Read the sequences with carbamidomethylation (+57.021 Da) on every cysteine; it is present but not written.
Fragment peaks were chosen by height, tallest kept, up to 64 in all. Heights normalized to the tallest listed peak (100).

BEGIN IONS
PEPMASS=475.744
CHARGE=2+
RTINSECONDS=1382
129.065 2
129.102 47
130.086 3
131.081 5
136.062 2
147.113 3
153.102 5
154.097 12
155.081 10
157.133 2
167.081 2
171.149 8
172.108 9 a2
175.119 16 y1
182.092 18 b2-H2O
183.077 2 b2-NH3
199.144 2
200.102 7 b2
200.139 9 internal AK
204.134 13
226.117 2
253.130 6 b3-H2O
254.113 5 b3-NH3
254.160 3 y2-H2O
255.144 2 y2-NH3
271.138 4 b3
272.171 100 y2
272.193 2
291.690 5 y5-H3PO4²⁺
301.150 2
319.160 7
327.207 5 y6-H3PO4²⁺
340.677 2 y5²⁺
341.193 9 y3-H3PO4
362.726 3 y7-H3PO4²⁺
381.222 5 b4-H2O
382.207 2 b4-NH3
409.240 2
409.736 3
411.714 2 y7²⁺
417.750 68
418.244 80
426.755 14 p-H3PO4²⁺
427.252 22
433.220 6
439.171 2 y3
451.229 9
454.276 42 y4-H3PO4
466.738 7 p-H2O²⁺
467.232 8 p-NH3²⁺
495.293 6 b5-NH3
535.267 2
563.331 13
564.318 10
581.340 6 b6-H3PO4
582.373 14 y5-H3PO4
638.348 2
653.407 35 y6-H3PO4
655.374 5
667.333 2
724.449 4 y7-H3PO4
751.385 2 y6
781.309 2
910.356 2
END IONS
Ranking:
- QAAKLS[Phospho]PR, 0.99
Calculated mass: 949.4746 Da
Intensity explained: 50%
Cleavages seen: 6 of 7
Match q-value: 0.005
Protein's organism: Homo sapiens
Termini: one end was not made by the enzyme

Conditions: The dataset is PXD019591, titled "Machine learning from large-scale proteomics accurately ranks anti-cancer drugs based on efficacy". The sample material stems from Homo sapiens. Sample details: material: cancer cell line. Protease used: trypsin. Data were collected with HCD fragmentation on Q Exactive Plus.